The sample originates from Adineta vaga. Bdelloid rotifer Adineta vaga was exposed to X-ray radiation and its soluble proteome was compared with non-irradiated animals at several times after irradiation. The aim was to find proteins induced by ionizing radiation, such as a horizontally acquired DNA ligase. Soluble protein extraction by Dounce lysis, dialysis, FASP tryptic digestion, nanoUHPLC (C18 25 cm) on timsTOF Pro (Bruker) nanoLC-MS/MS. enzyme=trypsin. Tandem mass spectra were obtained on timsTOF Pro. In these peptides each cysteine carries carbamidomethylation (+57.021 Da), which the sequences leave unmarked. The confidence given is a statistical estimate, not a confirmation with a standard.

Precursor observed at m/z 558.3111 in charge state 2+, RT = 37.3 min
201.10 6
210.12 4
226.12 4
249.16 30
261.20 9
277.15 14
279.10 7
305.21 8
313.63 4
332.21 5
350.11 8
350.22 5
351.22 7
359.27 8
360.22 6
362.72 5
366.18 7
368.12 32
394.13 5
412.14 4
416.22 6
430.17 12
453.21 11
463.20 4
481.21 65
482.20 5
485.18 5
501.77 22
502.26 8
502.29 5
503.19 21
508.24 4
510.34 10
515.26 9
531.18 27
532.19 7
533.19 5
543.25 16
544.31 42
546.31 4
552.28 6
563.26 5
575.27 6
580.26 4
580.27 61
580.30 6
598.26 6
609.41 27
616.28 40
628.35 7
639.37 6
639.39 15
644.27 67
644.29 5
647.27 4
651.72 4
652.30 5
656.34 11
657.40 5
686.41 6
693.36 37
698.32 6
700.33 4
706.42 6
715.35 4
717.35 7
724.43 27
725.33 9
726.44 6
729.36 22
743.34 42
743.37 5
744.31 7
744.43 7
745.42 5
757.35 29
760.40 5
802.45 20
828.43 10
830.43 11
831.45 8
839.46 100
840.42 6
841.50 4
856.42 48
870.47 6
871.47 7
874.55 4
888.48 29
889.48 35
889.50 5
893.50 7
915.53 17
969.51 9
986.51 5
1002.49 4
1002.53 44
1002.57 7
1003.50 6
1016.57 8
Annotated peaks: 359.27 is y3 | 609.41 is y5 | 305.21 is y5^2 | 724.43 is y6 | 362.72 is y6^2 | 839.46 is y7 | 1002.53 is y8 | 501.77 is y8^2 | 277.15 is b2 | 644.27 is b5 | 757.35 is b6 | 856.42 is b7 | 969.51 is b8 | 706.42 is y6-H2O | 313.63 is b5-H2O^2 | 249.16 is a2 | 616.28 is a5 | 729.36 is a6 | 828.43 is a7 | 366.18 is DHL internal | 368.12 is DDH internal | 394.13 is YDD internal | 481.21 is DDHL internal | 531.18 is YDDH internal
Proposed peptides: {"LYDDHLVLK": "99%"}
Modified residues: none; Share of listed intensity explained: 47%; Backbone bonds with an ion: 8 of 8; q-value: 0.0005